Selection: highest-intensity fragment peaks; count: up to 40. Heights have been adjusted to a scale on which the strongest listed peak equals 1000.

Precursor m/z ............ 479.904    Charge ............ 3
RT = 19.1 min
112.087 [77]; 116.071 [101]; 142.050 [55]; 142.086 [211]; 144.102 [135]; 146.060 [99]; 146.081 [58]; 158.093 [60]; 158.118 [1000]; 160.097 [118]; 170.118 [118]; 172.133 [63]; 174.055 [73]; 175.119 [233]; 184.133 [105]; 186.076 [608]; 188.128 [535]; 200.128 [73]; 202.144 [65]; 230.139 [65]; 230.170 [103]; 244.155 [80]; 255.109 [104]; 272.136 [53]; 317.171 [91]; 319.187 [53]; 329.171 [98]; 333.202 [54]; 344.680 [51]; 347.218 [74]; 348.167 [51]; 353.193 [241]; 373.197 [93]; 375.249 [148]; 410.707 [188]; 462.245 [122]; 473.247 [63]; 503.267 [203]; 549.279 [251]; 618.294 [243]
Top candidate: [TMT6plex]-GTDDDRPSW[Trp->Kynurenin]R
Match probability: 0.90
Next best: none close
Formula: C56[13C]4H93N18[15N]O22 | Theoretical neutral mass: 1436.6847 Da | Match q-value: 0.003 | Protein's organism: Mus musculus | Observed mass: 1436.690 Da
Identified fragments: Imm-R-NH3 112.09 | y1-NH3+ 158.09 | y1+ 175.12 | tag ion 230.17 | y5-NH3++ 344.68 | y2-NH3+ 348.17 | y5++ 353.19 | y6++ 410.71 | b3+ 503.27 | y4+ 549.28 | b4+ 618.29

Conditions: The sample under study is from Mus musculus. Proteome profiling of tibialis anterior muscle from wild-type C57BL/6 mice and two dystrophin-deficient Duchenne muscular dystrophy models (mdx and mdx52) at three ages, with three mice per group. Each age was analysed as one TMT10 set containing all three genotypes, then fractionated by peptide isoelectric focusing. Sample details: strain: C57BL/6 background; material: tibialis anterior muscle; health: mixed: healthy and Duchenne muscular dystrophy models; time: 16 weeks of age; multiplexed genotypes: wild type, mdx, mdx52 (3 mice each); fraction: IEF fraction 37. Digestion enzyme: trypsin. Note that the data were acquired on Q Exactive with HCD fragmentation.